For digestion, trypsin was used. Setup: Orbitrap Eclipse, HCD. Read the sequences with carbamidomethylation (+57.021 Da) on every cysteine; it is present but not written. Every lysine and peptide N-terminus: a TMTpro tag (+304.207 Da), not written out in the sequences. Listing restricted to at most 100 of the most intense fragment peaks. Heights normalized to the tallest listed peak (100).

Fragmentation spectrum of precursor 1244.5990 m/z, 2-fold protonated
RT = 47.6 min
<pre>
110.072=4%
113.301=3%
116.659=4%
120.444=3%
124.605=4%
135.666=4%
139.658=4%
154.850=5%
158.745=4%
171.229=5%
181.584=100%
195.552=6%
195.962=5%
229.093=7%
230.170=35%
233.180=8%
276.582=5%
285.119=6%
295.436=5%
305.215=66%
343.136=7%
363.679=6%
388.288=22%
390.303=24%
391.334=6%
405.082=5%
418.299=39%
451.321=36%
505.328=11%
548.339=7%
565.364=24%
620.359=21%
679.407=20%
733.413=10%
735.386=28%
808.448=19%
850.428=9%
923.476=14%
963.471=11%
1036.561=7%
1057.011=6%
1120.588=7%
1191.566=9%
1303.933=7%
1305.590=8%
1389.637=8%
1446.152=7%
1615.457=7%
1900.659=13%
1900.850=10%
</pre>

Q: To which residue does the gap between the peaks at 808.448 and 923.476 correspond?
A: Here the gap is 115.028, a match for aspartate (D) with its residue mass of 115.027.

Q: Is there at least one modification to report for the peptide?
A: Yes. On the peptide: oxidation on M10.

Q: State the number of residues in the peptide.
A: It contains 16 residues.

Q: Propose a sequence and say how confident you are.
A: LSDDNNNNNM(ox)IDENNK
Assignment confidence: 0.99
Other possibilities: none in contention

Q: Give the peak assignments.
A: 229.09 (NN internal), 305.22 (tag ion), 343.14 (NNN internal), 390.30 (a1+), 418.30 (b1+), 451.32 (y1+), 505.33 (b2+), 548.34 (y2-NH3+), 565.36 (y2+), 620.36 (b3+), 679.41 (y3+), 735.39 (b4+), 808.45 (y4+), 923.48 (y5+), 963.47 (b6+), 1036.56 (y6+), 1191.57 (b8+), 1305.59 (b9+)